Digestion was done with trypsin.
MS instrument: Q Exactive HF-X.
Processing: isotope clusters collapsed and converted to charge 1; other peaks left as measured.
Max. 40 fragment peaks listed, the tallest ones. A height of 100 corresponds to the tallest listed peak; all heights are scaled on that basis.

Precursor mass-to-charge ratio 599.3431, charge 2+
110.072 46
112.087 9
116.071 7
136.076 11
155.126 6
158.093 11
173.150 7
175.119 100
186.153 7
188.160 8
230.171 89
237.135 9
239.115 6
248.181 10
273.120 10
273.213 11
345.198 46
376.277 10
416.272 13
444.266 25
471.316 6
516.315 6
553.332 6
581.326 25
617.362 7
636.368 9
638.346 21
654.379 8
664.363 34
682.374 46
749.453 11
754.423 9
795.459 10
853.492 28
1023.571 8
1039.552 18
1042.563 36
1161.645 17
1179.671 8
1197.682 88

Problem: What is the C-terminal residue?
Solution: R = arginine.

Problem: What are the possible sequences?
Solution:
* [TMT6plex]-DVHTLLDR - 0.99

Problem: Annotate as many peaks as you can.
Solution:
ion	m/z
Imm-H	110.072
Imm-R-NH3	112.087
y(1)-NH3	158.093
y(1)	175.119
tag ion	230.171
VH internal	237.135
HT internal	239.115
y(2)-NH3	273.120
b(1)	345.198
a(2)	416.272
b(2)	444.266
y(4)	516.315
a(3)	553.332
b(3)	581.326
y(5)	617.362
a(4)	654.379
b(4)-H2O	664.363
b(4)	682.374
y(6)	754.423
b(5)	795.459
y(7)	853.492
b(7)	1023.571
p	1197.682